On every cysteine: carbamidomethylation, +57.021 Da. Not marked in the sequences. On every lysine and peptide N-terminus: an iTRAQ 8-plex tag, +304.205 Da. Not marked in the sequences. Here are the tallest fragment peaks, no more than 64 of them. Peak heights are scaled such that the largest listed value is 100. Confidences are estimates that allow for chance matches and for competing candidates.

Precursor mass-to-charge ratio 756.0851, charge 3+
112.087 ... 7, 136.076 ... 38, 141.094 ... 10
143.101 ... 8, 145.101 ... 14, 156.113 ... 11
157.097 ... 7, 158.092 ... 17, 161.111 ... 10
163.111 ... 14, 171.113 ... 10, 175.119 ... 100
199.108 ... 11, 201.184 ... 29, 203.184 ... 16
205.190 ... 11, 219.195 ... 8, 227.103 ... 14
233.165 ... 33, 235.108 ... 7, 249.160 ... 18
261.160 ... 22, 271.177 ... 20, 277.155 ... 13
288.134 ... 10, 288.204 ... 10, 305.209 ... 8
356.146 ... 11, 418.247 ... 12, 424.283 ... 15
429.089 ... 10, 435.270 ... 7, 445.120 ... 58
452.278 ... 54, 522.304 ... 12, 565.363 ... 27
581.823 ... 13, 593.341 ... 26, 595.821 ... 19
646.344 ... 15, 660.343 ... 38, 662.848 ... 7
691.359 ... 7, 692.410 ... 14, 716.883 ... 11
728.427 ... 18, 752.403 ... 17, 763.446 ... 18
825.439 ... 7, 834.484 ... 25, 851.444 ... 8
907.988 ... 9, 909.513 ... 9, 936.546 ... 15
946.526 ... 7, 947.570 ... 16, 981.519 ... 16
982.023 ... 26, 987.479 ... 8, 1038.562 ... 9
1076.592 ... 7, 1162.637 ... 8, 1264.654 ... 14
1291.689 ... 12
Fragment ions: {"y1 +R": 175.119, "y2 +I": 288.204, "y3 +F": 435.270, "y4 +S": 522.304, "y5 +A": 593.341, "y6 +V": 692.410, "y7 +A": 763.446, "y8 +A": 834.484, "y9 +L": 947.570, "y12++ +PE(na)E": 662.848, "y15++ +YIT": 851.444, "y16++ +I": 907.988, "b1 +F": 452.278, "b2 +I": 565.363, "b3 +Y": 728.427, "y1-NH3": 158.092, "y2-NH3": 271.177, "y3-NH3": 418.247, "a1": 424.283, "internal AV": 171.113, "internal TP": 199.108, "internal FI-CO": 233.165, "internal SF": 235.108, "internal IY-CO": 249.160, "internal FI": 261.160, "internal IY": 277.155, "imm R-NH3": 112.087, "imm Y": 136.076, "cleaved tag": 305.209}
Rank 1: FIYITPEELAAVASFIR, carrying a sodium ion in place of a proton (+21.982 Da) at an undetermined site (confidence 0.90)
Source protein: DDRGK domain-containing protein 1 (Ddrgk1, D3ZAS9)
Residues: 293-309

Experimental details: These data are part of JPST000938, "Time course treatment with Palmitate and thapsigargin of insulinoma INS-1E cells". The sample was prepared from Rattus rattus. The proteins underwent trypsin digestion. Spectra from LTQ Orbitrap Velos, fragmentation method HCD.